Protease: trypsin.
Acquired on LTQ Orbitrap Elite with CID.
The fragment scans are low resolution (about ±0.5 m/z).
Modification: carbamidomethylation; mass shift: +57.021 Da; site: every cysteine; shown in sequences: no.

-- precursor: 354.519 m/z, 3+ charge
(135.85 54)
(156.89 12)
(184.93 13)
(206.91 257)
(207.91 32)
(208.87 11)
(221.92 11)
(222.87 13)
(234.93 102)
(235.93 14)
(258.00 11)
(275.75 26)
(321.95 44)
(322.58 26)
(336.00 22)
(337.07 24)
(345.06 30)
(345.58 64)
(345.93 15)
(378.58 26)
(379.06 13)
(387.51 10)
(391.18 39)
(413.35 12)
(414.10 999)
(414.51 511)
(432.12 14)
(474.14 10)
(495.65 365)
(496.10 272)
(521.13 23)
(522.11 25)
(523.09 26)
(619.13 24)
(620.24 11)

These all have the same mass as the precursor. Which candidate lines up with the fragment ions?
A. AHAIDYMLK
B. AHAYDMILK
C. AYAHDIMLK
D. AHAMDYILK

Result: C, AYAHDIMLK. Per candidate, the matched b and y ions number 4 for A, 5 for B, 8 for C and 3 for D.

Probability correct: 99%
Annotated peaks: 135.85 = imm Y | 206.91 = a2 | 234.93 = b2 | 336.00 = b6²⁺ | 378.58 = y6²⁺ | 391.18 = y3 | 414.10 = y7²⁺ | 495.65 = y8²⁺ | 619.13 = y5 | 620.24 = y5 M+1